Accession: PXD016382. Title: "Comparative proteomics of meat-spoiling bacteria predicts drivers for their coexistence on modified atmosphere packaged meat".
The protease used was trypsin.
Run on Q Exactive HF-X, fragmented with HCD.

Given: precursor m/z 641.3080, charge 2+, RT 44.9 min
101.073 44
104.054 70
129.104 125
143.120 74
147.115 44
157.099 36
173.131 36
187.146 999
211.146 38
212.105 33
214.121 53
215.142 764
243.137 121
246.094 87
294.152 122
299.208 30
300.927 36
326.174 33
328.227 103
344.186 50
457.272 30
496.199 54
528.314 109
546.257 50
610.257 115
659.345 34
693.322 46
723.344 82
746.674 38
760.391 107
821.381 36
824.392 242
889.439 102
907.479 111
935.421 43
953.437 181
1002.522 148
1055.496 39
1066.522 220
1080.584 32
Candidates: {"MNEPNSLWYK": "strong"}
PTMs: none
Mass error: +12.1 ppm
Bonds covered: 3 of 9
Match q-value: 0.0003
Protein match: Bacteriocin immunity protein (KII88_04630, A0AB35FYX0)
Location: 35-44
Order not fixed by the main ion series: M1-N2, P4-Y9
Fragment assignments:
- 104.054: imm(M)
- 129.104: y1-H2O
- 147.115: y1
- 246.094: b2
- 907.479: y7